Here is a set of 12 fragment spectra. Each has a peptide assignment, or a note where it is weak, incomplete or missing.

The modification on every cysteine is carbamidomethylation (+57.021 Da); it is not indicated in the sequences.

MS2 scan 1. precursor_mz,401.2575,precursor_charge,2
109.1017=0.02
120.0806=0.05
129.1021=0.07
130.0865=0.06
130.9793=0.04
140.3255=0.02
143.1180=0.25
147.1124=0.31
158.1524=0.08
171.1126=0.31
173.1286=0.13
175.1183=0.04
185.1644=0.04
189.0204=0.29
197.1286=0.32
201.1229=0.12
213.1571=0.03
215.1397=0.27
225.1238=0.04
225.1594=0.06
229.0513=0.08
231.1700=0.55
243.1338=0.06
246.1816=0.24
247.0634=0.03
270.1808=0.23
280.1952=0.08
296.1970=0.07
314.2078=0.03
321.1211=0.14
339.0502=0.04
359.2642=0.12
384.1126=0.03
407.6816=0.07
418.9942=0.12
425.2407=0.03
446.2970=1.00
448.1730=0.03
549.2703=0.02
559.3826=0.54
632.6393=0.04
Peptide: ELISLVK, 0.99
Formula: C37H68N8O11
Share of listed intensity explained: 52%
Organism: Homo sapiens
Peak assignments: 129.1021: y1-H2O, 130.0865: y1-NH3, 147.1124: y1, 173.1286: int. IS-CO, 201.1229: int. IS, 215.1397: a2, 225.1238: b2-H2O, 243.1338: b2, 246.1816: y2, 280.1952: y5++, 296.1970: int. LIS-H2O, 314.2078: int. LIS, 359.2642: y3, 425.2407: b4-H2O, 446.2970: y4, 559.3826: y5

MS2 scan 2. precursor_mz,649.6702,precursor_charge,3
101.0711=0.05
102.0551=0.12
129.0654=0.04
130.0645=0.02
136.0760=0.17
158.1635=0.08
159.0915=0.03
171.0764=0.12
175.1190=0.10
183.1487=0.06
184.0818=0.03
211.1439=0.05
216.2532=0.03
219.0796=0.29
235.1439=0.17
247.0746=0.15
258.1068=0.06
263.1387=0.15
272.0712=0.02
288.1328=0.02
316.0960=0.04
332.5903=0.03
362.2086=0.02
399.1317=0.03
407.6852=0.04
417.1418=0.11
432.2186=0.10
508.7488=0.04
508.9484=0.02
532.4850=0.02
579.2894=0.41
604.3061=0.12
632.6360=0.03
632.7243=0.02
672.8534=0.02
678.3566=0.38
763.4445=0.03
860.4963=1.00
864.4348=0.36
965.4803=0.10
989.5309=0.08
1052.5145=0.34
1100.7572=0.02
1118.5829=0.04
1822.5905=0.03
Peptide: YVVQNPEQEPLSQFLR, 0.90
Formula: C88H135N23O27
Share of listed intensity explained: 39%
Organism: Homo sapiens
Peak assignments: 101.0711: Q immonium, 102.0551: E immonium, 136.0760: Y immonium, 175.1190: y1, 235.1439: a2, 263.1387: b2, 362.2086: b3, 604.3061: b5, 763.4445: y6, 860.4963: y7, 989.5309: y8

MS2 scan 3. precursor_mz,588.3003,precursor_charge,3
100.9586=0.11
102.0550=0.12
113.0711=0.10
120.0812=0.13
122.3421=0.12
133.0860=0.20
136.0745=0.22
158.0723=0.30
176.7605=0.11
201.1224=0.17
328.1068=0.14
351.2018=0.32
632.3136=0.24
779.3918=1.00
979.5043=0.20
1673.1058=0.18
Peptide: TPKEEAQSLEDLAGFK, 0.60
Peak assignments: 102.0550: E immonium, 120.0812: F immonium, 201.1224: int. SL, 351.2018: y3, 779.3918: y7, 979.5043: y9

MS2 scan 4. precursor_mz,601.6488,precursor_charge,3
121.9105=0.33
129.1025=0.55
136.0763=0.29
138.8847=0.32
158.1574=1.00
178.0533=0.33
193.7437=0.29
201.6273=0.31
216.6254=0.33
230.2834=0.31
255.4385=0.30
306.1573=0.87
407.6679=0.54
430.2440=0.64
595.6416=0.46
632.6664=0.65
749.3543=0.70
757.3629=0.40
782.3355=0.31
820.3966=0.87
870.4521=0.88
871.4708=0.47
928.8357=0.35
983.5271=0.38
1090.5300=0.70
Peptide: KLQEEELLATQVDMR, 0.90
Formula: C76H131N21O27S
Share of listed intensity explained: 36%
Organism: Homo sapiens
Peak assignments: 306.1573: y2, 595.6416: parent-H2O+++, 749.3543: y6, 757.3629: b6, 820.3966: y7, 870.4521: b7, 983.5271: b8

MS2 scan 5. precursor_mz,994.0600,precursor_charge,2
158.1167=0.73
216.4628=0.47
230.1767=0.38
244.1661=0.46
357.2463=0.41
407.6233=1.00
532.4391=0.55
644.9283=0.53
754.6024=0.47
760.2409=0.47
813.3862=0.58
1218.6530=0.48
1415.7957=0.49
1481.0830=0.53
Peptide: AEITRFFQKPKTPQAPK, 0.60
Peak assignments: 244.1661: y2, 1218.6530: b10

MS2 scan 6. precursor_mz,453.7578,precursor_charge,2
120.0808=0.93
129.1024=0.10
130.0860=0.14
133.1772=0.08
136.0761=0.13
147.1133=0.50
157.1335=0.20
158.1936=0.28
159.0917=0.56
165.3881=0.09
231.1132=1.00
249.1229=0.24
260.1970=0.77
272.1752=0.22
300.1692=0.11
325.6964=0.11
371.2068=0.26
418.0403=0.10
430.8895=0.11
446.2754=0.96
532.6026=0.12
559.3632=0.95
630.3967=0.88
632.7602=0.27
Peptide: EFALWLK, 0.99
Formula: C46H67N9O10
Share of listed intensity explained: 73%
Organism: Homo sapiens
Peak assignments: 120.0808: F immonium, 129.1024: y1-H2O, 130.0860: y1-NH3, 147.1133: y1, 159.0917: W immonium, 249.1229: a2, 260.1970: y2, 272.1752: int. LW-CO, 300.1692: int. LW, 371.2068: int. ALW, 446.2754: y3, 559.3632: y4, 630.3967: y5

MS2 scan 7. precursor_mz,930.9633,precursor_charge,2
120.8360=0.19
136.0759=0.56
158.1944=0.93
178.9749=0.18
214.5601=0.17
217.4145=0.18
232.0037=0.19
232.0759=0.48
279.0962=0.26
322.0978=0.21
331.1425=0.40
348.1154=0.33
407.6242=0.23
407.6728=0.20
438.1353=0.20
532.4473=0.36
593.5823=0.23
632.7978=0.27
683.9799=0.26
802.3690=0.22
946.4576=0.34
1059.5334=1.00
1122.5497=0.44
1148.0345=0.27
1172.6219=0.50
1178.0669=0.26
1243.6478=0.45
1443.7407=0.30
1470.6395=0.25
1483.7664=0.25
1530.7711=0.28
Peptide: CAVSEAAIILNSCVEPK, 0.90
Formula: C78H133N21O27S2
Share of listed intensity explained: 38%
Organism: Homo sapiens
Peak assignments: 232.0759: b2, 331.1425: b3, 802.3690: b8, 946.4576: y8, 1059.5334: y9, 1172.6219: y10, 1243.6478: y11, 1443.7407: y13, 1530.7711: y14

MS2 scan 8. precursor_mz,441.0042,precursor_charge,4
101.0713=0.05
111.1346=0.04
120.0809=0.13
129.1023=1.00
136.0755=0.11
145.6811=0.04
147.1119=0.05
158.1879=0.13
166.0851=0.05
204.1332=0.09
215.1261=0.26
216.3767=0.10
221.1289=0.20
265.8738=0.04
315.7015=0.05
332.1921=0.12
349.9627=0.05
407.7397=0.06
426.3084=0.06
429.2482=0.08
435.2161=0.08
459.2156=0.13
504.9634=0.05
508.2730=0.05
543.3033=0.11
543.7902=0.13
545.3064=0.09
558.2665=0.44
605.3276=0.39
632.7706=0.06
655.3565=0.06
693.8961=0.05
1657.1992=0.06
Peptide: TFKPAIQELKPPTYK, 0.90
Formula: C84H133N19O22
Share of listed intensity explained: 53%
Peak assignments: 101.0713: Q immonium, 120.0809: F immonium, 129.1023: y1-H2O, 136.0755: Y immonium, 147.1119: y1, 221.1289: a2, 504.9634: y13+++, 508.2730: y4, 543.3033: y9-H2O++, 543.7902: y9-NH3++, 545.3064: b5, 605.3276: y5

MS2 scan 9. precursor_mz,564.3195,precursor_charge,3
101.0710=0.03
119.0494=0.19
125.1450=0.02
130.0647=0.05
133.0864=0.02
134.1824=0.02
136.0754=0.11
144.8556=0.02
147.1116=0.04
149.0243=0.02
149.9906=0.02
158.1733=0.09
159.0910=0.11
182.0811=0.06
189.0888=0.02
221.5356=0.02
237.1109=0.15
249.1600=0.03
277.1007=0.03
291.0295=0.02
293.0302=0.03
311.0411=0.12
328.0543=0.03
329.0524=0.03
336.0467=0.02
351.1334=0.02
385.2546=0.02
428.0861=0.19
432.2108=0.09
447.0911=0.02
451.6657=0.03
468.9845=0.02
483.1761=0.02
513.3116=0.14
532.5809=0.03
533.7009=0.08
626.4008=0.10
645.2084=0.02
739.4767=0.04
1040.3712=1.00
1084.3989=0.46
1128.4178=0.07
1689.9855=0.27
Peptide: CGVHVLQSALLQLPR, 0.90
Formula: C74H127N23O20S
Share of listed intensity explained: 11%
Organism: Homo sapiens
Peak assignments: 101.0710: Q immonium, 385.2546: y3, 432.2108: b8-H2O++, 513.3116: y4, 626.4008: y5, 739.4767: y6

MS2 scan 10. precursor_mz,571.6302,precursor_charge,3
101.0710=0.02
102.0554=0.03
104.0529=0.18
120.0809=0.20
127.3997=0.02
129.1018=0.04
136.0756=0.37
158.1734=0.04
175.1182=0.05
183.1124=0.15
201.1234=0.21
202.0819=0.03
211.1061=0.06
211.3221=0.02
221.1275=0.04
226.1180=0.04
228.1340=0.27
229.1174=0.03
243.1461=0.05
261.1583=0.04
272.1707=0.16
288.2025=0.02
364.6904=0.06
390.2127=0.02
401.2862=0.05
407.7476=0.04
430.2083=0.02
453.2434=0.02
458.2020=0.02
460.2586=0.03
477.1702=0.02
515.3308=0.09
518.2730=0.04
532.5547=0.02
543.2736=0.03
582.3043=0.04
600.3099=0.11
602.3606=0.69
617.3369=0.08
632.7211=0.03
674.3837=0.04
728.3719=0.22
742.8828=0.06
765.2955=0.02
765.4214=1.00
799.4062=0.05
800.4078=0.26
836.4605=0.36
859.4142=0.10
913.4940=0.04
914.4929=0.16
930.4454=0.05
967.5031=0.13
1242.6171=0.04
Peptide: EVNKFQMAYSNLLR, 0.99
Formula: C76H121N21O22S
Share of listed intensity explained: 76%
Organism: Homo sapiens
Peak assignments: 101.0710: Q immonium, 102.0554: a1, 104.0529: M immonium, 120.0809: F immonium, 136.0756: Y immonium, 175.1182: y1, 201.1234: a2, 202.0819: int. SN, 211.1061: b2-H2O, 228.1340: int. NL, 229.1174: b2, 243.1461: int. NK, 288.2025: y2, 364.6904: b6-H2O++, 390.2127: int. NKF, 401.2862: y3, 430.2083: b7-H2O++, 453.2434: b4-H2O, 515.3308: y4, 518.2730: int. NKFQ, 600.3099: b5-H2O, 602.3606: y5, 728.3719: b6-H2O, 742.8828: y12++, 765.4214: y6, 836.4605: y7, 859.4142: b7-H2O, 930.4454: b8-H2O, 967.5031: y8, 1242.6171: y10

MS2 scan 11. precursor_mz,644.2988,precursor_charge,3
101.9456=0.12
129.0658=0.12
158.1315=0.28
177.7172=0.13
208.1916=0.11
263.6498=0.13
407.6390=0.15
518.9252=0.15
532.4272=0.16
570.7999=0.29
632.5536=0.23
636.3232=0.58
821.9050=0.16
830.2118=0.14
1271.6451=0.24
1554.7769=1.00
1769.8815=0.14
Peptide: ECSPWMSDFKVEFLR, 0.60
Peak assignments: 570.7999: y9++, 636.3232: y10++, 1271.6451: y10, 1554.7769: y12

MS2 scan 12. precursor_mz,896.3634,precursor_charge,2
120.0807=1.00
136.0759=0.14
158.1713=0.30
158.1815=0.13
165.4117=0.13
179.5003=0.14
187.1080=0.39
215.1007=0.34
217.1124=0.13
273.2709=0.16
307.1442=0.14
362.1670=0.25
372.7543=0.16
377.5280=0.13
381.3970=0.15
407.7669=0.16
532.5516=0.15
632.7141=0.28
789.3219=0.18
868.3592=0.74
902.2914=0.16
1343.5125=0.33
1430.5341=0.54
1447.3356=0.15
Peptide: DVFSGSDTDPDMAFCK, 0.90
Formula: C75H110N18O29S2
Share of listed intensity explained: 58%
Organism: Homo sapiens
Peak assignments: 120.0807: F immonium, 187.1080: a2, 215.1007: b2, 307.1442: y2, 362.1670: b3, 868.3592: y7, 1343.5125: y12, 1430.5341: y13

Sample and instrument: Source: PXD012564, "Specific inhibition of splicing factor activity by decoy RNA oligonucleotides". The analysed material came from Homo sapiens. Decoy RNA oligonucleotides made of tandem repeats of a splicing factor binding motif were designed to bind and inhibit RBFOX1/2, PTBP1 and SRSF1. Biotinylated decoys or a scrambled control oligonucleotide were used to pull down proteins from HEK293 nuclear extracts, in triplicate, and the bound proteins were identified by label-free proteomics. On-bead trypsin digestion of oligonucleotide pull-downs (DTT reduction, iodoacetamide alkylation in urea), C18 stage-tip desalting; nano-UPLC (Easy-nLC1000) with a 240-min gradient on a Q Exactive Plus, HCD; MaxQuant/Perseus label-free analysis. Peptides were generated by digestion with trypsin. Peaks come from MaxQuant's processed lists, in which most multiply charged fragments are given as 1+.